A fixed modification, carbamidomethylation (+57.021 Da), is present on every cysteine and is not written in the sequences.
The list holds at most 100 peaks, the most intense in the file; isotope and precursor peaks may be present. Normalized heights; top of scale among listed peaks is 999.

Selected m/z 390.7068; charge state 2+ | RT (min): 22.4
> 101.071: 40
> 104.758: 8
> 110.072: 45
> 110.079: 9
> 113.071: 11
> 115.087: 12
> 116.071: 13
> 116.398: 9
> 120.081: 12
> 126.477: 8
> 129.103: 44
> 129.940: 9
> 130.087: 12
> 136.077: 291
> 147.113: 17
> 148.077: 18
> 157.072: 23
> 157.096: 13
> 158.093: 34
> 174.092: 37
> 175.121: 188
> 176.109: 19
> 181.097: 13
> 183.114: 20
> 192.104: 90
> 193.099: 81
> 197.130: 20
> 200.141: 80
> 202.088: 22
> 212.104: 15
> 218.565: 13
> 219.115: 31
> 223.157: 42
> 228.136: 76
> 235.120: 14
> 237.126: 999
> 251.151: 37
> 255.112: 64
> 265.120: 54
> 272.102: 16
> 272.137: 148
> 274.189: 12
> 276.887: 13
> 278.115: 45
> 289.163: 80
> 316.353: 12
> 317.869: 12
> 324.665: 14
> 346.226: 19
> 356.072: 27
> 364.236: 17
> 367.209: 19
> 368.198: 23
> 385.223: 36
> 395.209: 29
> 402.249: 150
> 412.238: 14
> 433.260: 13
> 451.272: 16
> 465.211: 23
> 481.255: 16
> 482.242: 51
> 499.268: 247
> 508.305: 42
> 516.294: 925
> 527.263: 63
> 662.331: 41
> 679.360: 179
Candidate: TYANGVR - possible; TYNAGVR - unlikely
Neutral mass: 779.399 Da
Peak labels under the best match:
Imm-Y	136.077
y1-NH3	158.093
y1	175.121
a2	237.126
b2	265.120
y2	274.189
y5-NH3	499.268
y5	516.294
y6-NH3	662.331
y6	679.360

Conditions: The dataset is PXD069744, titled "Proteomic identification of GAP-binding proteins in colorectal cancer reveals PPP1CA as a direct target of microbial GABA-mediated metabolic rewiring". Taxon: Homo sapiens. The sample: strain: RKO; material: cell lysate; health: colorectal cancer; treatment: vehicle (DMSO). Proteolysis: trypsin. The spectra come from Orbitrap Fusion Lumos, and fragmentation was by HCD.